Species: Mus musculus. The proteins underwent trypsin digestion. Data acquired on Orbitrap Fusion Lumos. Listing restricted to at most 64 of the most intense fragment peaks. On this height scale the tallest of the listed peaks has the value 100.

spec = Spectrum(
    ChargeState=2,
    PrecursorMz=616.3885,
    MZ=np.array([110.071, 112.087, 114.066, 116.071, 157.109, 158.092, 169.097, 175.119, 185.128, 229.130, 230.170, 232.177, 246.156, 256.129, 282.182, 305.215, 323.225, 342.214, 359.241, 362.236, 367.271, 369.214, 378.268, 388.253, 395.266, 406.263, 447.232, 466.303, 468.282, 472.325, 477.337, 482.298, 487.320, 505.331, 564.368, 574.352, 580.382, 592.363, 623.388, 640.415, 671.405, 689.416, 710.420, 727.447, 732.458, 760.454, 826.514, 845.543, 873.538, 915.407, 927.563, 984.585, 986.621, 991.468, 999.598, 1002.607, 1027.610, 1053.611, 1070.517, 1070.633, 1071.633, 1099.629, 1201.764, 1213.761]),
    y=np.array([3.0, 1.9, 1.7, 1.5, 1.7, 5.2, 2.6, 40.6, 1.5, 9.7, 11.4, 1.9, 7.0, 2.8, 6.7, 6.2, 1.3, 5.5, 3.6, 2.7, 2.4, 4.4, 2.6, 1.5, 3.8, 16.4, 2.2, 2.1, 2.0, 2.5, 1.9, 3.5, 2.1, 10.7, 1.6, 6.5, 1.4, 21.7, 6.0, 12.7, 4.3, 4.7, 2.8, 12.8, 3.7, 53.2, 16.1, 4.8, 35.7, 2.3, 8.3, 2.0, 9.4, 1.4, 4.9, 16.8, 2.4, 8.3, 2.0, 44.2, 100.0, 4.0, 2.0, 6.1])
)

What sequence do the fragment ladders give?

The precursor ion at m/z 616.3885 carries charge 2+, so its neutral mass is 1230.762 Da.

The y series is read from the C-terminus and starts from water plus a proton (19.018):
y1 175.119: +156.101 = R
y2 246.156: +71.037 = A
y3 359.241: +113.085 = L/I
y4 472.325: +113.084 = L/I
y6 640.415: +168.090 = a gap that may be A + P (this step gives no order)
y7 727.447: +87.032 = S
y8 826.514: +99.067 = V
Remainder from the last y ion to MH+: 405.26 = T with the terminal +304.21

b series from the N-terminal end, starting value H+ (1.007):
b1 406.263: +405.256 = T with the terminal +304.21
b2 505.331: +99.068 = V
b3 592.363: +87.032 = S
b4 689.416: +97.053 = P
b5 760.454: +71.038 = A
b6 873.538: +113.084 = L/I
b7 986.621: +113.083 = L/I
Between the last b ion and the whole peptide (MH+ - H2O): 227.14 = a gap that may be A + R, or L/I + N, or Q + V (this step gives no order)

The matching peptide is (+304.21)-TVSPALIAR; 1230.762 Da is its calculated mass. The masses do not tell L from I, so that choice is not read from the ladders.

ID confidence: 99%
Ions assigned:
* 760.454 = b5
* 175.119 = y1
* 873.538 = b6
* 592.363 = b3
* 406.263 = b1
* 826.514 = y8
* 727.447 = y7
* 640.415 = y6
* 505.331 = b2
* 229.130 = y2-NH3
* 986.621 = b7
* 246.156 = y2
* 282.182 = internal-PAL
* 574.352 = b3-H2O
* 305.215 = whole tag
* 623.388 = y6-NH3
* 342.214 = y3-NH3
* 158.092 = y1-NH3
* 845.543 = a6
* 689.416 = b4
* 369.214 = internal-SPAL
* 671.405 = b4-H2O
* 395.266 = internal-PALI
* 732.458 = a5
* 359.241 = y3
* 710.420 = y7-NH3
* 256.129 = internal-SPA
* 169.097 = internal-PA
* 378.268 = a1
* 472.325 = y4
* 487.320 = b2-H2O
* 466.303 = internal-PALIA
* 112.087 = Imm-R-NH3
* 477.337 = a2
* 157.109 = y1-H2O
* 564.368 = a3
* 185.128 = internal-AL